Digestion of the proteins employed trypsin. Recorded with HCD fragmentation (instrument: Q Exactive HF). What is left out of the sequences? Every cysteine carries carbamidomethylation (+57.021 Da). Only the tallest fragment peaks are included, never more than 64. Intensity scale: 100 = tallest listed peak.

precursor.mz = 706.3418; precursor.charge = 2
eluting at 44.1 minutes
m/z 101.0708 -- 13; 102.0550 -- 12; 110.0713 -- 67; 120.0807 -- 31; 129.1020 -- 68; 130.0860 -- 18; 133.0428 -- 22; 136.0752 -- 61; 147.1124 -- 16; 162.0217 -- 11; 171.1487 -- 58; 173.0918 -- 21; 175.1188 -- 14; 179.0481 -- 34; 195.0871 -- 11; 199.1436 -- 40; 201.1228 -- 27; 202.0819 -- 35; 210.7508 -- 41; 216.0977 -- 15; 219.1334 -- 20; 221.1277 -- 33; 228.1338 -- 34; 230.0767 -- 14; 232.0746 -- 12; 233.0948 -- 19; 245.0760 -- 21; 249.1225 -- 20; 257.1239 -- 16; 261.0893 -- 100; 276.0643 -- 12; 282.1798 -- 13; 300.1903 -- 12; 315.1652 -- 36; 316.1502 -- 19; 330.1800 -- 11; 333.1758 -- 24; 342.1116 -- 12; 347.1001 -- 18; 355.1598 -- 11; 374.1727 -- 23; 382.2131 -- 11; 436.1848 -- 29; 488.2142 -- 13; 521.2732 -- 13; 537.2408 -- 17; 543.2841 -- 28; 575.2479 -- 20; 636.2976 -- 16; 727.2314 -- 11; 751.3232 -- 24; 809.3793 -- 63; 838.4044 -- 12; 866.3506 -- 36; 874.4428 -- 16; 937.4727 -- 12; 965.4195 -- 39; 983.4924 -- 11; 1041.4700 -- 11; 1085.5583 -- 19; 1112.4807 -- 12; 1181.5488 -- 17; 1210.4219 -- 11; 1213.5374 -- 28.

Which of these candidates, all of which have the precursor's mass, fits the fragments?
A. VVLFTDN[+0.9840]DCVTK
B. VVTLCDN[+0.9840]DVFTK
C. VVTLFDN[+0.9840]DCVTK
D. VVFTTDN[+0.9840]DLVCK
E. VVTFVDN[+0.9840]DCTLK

E (VVTFVDN[+0.9840]DCTLK). Matching the b and y ions to the spectrum gives 3 for A, 5 for B, 5 for C, 4 for D and 10 for E.

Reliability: almost certain, 99%
Assigned peaks:
mz,ion
129.1020,y1-H2O
171.1487,a2
199.1436,b2
965.4195,y8
866.3506,y7
120.0807,F immonium
1213.5374,y10
751.3232,y6
133.0428,C(cam) immonium
130.0860,y1-NH3
636.2976,y5
147.1124,y1
282.1798,b3-H2O
521.2732,y4
1112.4807,y9
300.1903,b3